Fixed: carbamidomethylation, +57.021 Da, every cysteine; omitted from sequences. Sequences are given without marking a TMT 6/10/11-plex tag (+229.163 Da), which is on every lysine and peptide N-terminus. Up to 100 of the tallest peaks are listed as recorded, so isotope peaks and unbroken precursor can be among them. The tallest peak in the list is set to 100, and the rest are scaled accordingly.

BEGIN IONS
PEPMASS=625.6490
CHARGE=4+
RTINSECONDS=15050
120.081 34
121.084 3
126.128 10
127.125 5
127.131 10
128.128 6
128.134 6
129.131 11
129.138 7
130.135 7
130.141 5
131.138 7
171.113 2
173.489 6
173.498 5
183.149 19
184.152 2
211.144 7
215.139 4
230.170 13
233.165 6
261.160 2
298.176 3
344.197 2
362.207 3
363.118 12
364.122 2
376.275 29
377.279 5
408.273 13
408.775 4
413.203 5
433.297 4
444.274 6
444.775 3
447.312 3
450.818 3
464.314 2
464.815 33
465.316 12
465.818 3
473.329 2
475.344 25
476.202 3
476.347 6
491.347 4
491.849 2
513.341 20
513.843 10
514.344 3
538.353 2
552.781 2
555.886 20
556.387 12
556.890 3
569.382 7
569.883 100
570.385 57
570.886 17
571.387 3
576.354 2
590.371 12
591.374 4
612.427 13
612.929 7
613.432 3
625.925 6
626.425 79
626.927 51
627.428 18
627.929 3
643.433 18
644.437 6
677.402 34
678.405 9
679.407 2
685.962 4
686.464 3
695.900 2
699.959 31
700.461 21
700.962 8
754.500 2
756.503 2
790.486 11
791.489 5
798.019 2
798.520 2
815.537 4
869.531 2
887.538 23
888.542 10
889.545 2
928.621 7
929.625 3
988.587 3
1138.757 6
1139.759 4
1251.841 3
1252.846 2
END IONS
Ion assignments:
m/z 376.275: y1
m/z 475.344: y2
m/z 590.371: y3
m/z 677.402: y4
m/z 790.486: y5
m/z 887.538: y6
m/z 444.274: y6 2+
m/z 988.587: y7
m/z 815.537: b3
m/z 408.273: b3 2+
m/z 928.621: b4
m/z 464.815: b4 2+
m/z 513.341: b5 2+
m/z 1138.757: b6
m/z 569.883: b6 2+
m/z 1251.841: b7
m/z 699.959: b8 2+
m/z 756.503: b9 2+
m/z 869.531: y6-H2O
m/z 798.019: b10-H2O 2+
m/z 183.149: internal-LP-CO
m/z 211.144: internal-LP
m/z 215.139: internal-IT
m/z 233.165: internal-IF-CO
m/z 261.160: internal-IF
m/z 298.176: internal-PLS
m/z 344.197: internal-FIT-H2O
m/z 362.207: internal-FIT
m/z 413.203: internal-PLSD
m/z 120.081: imm. F
m/z 230.170: intact tag
m/z 126.128: reporter ion
m/z 127.125: reporter ion
m/z 127.131: reporter ion
m/z 128.128: reporter ion
m/z 128.134: reporter ion
m/z 129.131: reporter ion
m/z 129.138: reporter ion
m/z 130.135: reporter ion
m/z 130.141: reporter ion
m/z 131.138: reporter ion
m/z 121.084: imm. F M+1
m/z 184.152: internal-LP-CO M+1
m/z 377.279: y1 M+1
m/z 408.775: b3 2+ M+1
m/z 444.775: y6 2+ M+1
m/z 465.316: b4 2+ M+1
m/z 465.818: b4 2+ M+2
m/z 476.347: y2 M+1
m/z 513.843: b5 2+ M+1
m/z 514.344: b5 2+ M+2
m/z 570.385: b6 2+ M+1
m/z 570.886: b6 2+ M+2
m/z 571.387: b6 2+ M+3
m/z 591.374: y3 M+1
m/z 678.405: y4 M+1
m/z 679.407: y4 M+2
m/z 700.461: b8 2+ M+1
m/z 700.962: b8 2+ M+2
m/z 791.489: y5 M+1
m/z 798.520: b10-H2O 2+ M+1
m/z 888.542: y6 M+1
m/z 889.545: y6 M+2
m/z 929.625: b4 M+1
m/z 1139.759: b6 M+1
m/z 1252.846: b7 M+1
Putative peptide: VKELPLIFITPLSDVK [99%]
Modifications: only the fixed ones | Error: -1.1 ppm | Bonds covered: 13 of 15 | Observed mass: 2498.567 Da

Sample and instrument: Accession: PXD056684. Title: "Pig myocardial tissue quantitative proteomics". Sample organism: Sus scrofa domesticus. Sample details: strain: Large White; material: myocardial tissue. Protease: trypsin. Instrument and fragmentation method: Orbitrap Fusion, HCD.